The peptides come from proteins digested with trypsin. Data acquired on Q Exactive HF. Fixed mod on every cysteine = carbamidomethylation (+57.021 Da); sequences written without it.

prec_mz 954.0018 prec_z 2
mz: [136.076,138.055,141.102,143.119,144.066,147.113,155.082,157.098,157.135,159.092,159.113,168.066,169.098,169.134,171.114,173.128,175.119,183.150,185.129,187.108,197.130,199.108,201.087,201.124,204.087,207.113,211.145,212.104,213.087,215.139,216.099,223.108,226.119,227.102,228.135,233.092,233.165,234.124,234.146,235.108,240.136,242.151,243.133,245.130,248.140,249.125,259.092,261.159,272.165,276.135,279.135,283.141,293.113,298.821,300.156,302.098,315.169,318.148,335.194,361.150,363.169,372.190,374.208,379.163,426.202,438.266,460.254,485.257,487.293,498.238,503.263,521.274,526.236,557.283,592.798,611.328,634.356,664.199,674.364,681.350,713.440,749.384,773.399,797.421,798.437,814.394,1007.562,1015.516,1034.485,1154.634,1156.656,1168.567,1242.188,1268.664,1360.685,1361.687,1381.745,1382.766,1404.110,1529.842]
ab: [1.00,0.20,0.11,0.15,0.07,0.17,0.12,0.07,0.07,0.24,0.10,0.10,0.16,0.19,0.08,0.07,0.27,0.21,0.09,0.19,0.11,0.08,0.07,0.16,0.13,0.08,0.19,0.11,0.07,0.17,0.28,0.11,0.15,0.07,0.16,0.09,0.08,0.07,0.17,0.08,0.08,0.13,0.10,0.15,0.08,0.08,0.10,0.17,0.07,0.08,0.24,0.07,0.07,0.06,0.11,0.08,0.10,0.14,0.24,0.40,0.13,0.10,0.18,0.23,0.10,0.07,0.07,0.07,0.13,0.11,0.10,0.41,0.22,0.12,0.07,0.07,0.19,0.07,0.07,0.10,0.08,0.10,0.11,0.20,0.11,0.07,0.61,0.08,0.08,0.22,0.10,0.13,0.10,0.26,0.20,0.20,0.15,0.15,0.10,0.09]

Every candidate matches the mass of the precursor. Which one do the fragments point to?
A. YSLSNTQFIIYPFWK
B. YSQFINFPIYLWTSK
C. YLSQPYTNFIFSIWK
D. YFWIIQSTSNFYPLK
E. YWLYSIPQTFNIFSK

Choose B, YSQFINFPIYLWTSK.

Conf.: 99%
Interpreted peaks: [(147.113, "y1"), (234.146, "y2"), (335.194, "y3"), (521.274, "y4"), (634.356, "y5"), (797.421, "y6"), (1007.562, "y8"), (1154.634, "y9"), (1268.664, "y10"), (1381.745, "y11"), (379.163, "b3"), (526.236, "b4"), (503.263, "y4-H2O"), (233.092, "b2-H2O"), (361.150, "b3-H2O"), (223.108, "a2"), (498.238, "a4"), (363.169, "int SQF"), (374.208, "int PIY"), (487.293, "int PIYL"), (136.076, "imm. Y"), (159.092, "imm. W")]